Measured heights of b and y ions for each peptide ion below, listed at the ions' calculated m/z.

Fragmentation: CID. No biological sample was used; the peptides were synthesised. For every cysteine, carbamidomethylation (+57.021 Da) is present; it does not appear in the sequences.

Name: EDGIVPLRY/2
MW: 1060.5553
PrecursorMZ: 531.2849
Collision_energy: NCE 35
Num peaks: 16
182.0812 8 y_1
245.0768 1 b_2
302.0983 3 b_3
338.1823 4 y_2
409.2502 2 y_7²⁺
415.1823 15 b_4
440.7480 15 b_8²⁺
451.2664 1 y_3
466.7636 2 y_8²⁺
514.2507 31 b_5
548.3191 100 y_4
611.3035 3 b_6
647.3875 42 y_5
760.4716 1 y_6
817.4930 4 y_7
880.4887 7 b_8

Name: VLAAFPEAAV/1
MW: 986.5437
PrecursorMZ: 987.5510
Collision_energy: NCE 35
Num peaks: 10
486.2558 54 y_5
502.3024 7 b_5
599.3552 5 b_6
633.3243 18 y_6
704.3614 6 y_7
728.3978 9 b_7
775.3985 7 y_8
799.4349 51 b_8
870.4720 100 b_9
888.4825 54 y_9

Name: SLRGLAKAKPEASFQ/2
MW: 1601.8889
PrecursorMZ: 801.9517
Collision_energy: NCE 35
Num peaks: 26
294.1448 2 y_2
357.2245 3 b_3
414.2459 1 b_4
452.2140 3 y_4
463.3007 2 b_9²⁺
527.3300 4 b_5
576.3484 9 b_11²⁺
581.2566 2 y_5
598.3671 9 b_6
611.8669 23 b_12²⁺
655.3830 20 b_13²⁺
678.3093 51 y_6
701.8937 2 y_13²⁺
726.4621 20 b_7
728.9172 64 b_14²⁺
758.4357 2 y_14²⁺
806.4043 2 y_7
877.4414 11 y_8
925.5942 100 b_9
1005.5364 5 y_9
1022.6469 1 b_10
1076.5735 3 y_10
1151.6896 7 b_11
1222.7267 3 b_12
1246.6790 5 y_12
1456.8270 1 b_14

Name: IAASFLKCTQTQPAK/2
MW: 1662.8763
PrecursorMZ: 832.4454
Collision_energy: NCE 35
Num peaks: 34
315.2027 35 y_3
343.1976 4 b_4
443.2613 13 y_4
446.2415 1 b_8²⁺
467.2266 4 y_8²⁺
490.2660 22 b_5
531.2740 6 y_9²⁺
544.3090 14 y_5
560.7946 3 b_10²⁺
587.8161 11 y_10²⁺
603.3501 19 b_6
611.3184 3 b_11²⁺
661.3503 14 y_11²⁺
672.3675 13 y_6
675.3477 8 b_12²⁺
704.8663 37 y_12²⁺
723.8741 3 b_13²⁺
731.4450 23 b_7
740.3848 35 y_13²⁺
759.3927 9 b_14²⁺
773.4152 28 y_7
775.9034 25 y_14²⁺
891.4757 13 b_8
933.4459 100 y_8
992.5234 11 b_9
1061.5408 78 y_9
1120.5819 19 b_10
1174.6249 44 y_10
1221.6296 8 b_11
1321.6932 20 y_11
1349.6882 63 b_12
1408.7253 5 y_12
1479.7625 3 y_13
1517.7781 8 b_14